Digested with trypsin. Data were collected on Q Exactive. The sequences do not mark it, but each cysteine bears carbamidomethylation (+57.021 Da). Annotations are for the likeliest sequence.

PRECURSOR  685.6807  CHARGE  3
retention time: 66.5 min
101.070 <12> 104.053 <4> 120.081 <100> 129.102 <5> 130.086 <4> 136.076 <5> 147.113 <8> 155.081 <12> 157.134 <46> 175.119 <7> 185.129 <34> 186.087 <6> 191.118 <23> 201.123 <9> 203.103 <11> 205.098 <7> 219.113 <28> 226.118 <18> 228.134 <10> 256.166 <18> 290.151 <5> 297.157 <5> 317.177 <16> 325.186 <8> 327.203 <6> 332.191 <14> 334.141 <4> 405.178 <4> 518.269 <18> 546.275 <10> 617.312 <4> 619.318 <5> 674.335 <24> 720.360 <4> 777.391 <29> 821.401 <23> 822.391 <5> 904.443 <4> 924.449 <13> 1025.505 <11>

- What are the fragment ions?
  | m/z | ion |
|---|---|
| 101.070 | immonium Q |
| 120.081 | immonium F |
| 129.102 | y1-18 |
| 130.086 | y1-17 |
| 147.113 | y1 |
| 157.134 | a2 |
| 185.129 | b2 |
| 186.087 | internal-GQ |
| 191.118 | internal-AF-28 |
| 203.103 | internal-TT |
| 205.098 | internal-FG |
| 219.113 | internal-AF |
| 256.166 | b3 |
| 290.151 | internal-AAF |
| 327.203 | b4 |
| 332.191 | y3 |
| 334.141 | internal-AFD |
| 405.178 | internal-AAFD |
| 518.269 | y4 |
| 619.318 | y5 |
| 720.360 | y6 |
| 777.391 | y7 |
| 924.449 | y8 |
| 1025.505 | y9 |

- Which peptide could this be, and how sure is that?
  1. ALAAFDLEQATFGTTWGQK: confident

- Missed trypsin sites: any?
  No missed cleavages.